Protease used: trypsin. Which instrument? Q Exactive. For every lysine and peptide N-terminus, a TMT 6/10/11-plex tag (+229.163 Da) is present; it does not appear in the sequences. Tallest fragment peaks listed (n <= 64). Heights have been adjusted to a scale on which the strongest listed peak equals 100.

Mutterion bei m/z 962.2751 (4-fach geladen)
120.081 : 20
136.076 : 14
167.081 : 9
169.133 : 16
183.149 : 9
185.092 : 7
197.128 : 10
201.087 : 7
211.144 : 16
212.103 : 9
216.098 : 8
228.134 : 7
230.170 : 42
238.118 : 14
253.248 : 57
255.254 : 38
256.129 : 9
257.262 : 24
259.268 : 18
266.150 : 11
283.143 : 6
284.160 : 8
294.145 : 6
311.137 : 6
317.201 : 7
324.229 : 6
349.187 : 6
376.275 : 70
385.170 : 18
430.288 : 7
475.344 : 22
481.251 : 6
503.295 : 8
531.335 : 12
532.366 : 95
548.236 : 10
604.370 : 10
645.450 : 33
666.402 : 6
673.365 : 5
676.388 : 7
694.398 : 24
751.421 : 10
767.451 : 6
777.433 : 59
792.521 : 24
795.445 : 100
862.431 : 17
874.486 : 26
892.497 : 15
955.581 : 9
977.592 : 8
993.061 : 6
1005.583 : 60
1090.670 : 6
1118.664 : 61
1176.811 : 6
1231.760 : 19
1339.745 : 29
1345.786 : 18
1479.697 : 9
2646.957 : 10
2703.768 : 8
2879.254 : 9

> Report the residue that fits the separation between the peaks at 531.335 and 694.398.
The observed gap, 163.063, agrees with the residue mass of tyrosine (Y), 163.063.

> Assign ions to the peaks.
376.275 is y1, 475.344 is y2, 532.366 is y3, 645.450 is y4, 792.521 is y5, 955.581 is y6, 1339.745 is y10, 317.201 is b1, 430.288 is b2, 531.335 is b3, 694.398 is b4, 795.445 is b5, 892.497 is b6, 1005.583 is b7, 1118.664 is b8, 1231.760 is b9, 1345.786 is b10, 676.388 is b4-H2O, 777.433 is b5-H2O, 874.486 is b6-H2O, 666.402 is a4, 767.451 is a5, 977.592 is a7, 1090.670 is a8, 167.081 is int(PS-H2O), 169.133 is int(PV-CO), 183.149 is int(PL-CO), 185.092 is int(PS), 197.128 is int(PV), 201.087 is int(AE), 211.144 is int(PL), 212.103 is int(NP), 216.098 is int(SQ), 228.134 is int(IN), 238.118 is int(PSA-H2O), 256.129 is int(PSA), 266.150 is int(PVS-H2O), 283.143 is int(YF-CO), 284.160 is int(PVS), 311.137 is int(YF), 324.229 is int(PLL), 385.170 is int(EPSA), 548.236 is int(PSAEY), 120.081 is imm. F, 136.076 is imm. Y, 230.170 is cleaved tag

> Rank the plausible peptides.
SLTYTPLLINPVSTASAFSQGEPSAEYFIGVK, probability 99%